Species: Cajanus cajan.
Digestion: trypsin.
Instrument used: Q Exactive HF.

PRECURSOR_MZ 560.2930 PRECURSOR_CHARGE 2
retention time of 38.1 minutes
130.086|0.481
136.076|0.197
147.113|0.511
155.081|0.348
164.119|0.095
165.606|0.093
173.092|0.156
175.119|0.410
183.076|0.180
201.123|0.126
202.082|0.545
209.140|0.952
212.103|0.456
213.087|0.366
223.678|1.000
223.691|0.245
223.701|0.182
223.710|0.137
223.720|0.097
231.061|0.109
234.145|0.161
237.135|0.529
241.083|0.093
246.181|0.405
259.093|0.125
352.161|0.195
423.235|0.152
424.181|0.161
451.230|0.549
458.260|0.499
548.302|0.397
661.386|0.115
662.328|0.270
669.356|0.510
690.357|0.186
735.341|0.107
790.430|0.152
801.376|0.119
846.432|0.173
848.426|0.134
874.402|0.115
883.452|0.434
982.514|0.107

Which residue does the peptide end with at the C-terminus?
Lysine, written K.

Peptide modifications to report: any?
No, none.

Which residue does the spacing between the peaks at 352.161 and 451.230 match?
The distance between the peaks is 99.069, which fits the residue mass of valine (V), 99.068.

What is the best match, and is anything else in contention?
HVDVPNPDVK
Conf.: 0.99
Not ruled out: nothing close

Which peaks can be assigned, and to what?
y1 at 147.113; y2 at 246.181; y4 at 458.260; y6 at 669.356; y8 at 883.452; y9 at 982.514; b2 at 237.135; b3 at 352.161; b4 at 451.230; b6 at 662.328; b8 at 874.402; y1-NH3 at 130.086; a2 at 209.140; a4 at 423.235; int PN at 212.103; int PD at 213.087; int PNPD at 424.181

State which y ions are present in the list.
y1, y2, y4, y6, y8 and y9.

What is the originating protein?
AAA+ ATPase domain-containing protein (KK1_004821, A0A151TZ22), residues 191 to 200.

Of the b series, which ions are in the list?
b2, b3, b4, b6 and b8.